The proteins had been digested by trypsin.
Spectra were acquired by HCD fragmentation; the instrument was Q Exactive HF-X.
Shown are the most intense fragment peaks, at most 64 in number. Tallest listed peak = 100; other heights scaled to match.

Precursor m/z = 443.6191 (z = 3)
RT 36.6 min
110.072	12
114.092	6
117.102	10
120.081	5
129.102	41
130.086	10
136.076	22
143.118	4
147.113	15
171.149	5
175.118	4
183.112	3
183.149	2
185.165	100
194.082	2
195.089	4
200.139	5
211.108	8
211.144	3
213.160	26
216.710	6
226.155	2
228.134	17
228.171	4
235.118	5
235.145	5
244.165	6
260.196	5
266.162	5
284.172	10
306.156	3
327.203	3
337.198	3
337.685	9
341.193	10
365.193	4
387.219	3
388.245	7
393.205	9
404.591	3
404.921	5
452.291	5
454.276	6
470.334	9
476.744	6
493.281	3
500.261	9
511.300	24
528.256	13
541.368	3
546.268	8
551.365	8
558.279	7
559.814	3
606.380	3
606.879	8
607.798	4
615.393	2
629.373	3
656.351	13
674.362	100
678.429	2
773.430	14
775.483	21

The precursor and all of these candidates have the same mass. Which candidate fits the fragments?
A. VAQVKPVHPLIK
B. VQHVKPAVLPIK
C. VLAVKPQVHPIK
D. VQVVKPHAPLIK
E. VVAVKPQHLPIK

D.

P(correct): 99%
Marked peaks: 129.102 is y(1)-H2O; 775.483 is y(7); 228.134 is b(2); 147.113 is y(1); 110.072 is imm H; 130.086 is y(1)-NH3; 470.334 is y(4); 606.879 is y(11)-NH3++; 211.108 is b(2)-NH3; 551.365 is y(10)++; 388.245 is y(7)++; 452.291 is y(8)++; 200.139 is a(2); 260.196 is y(2); 306.156 is int. PHA; 541.368 is y(5); 629.373 is int. PHAPLI; 327.203 is b(3); 678.429 is y(6); 615.393 is y(11)++